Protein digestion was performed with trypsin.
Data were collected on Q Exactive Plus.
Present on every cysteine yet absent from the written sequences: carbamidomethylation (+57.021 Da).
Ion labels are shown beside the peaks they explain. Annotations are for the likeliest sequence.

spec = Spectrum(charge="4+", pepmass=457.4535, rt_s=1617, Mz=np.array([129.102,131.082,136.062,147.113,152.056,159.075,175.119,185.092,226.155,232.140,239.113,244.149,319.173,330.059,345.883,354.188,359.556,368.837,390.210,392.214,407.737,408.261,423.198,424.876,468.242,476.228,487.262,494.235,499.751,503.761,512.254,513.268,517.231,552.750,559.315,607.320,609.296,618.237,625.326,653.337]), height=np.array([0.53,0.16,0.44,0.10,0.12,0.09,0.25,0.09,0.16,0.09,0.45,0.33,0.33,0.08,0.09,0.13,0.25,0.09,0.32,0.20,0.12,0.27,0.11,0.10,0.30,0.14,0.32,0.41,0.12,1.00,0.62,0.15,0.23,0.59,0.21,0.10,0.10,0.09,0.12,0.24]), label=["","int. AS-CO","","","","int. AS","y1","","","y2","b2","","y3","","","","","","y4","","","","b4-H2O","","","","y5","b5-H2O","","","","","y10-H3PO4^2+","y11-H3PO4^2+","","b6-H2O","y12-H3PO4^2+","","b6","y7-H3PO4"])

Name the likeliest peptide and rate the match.
THTTALAGRS(ph)PS(ph)PASGR
Chance of being right: 0.99

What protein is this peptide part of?
Serine/arginine repetitive matrix protein 2 (SRRM2, Q9UQ35), residues 286 to 302.

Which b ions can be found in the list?
b2 and b6.

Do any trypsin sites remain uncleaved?
1, located after R9.

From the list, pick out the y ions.
y1, y2, y3, y4 and y5.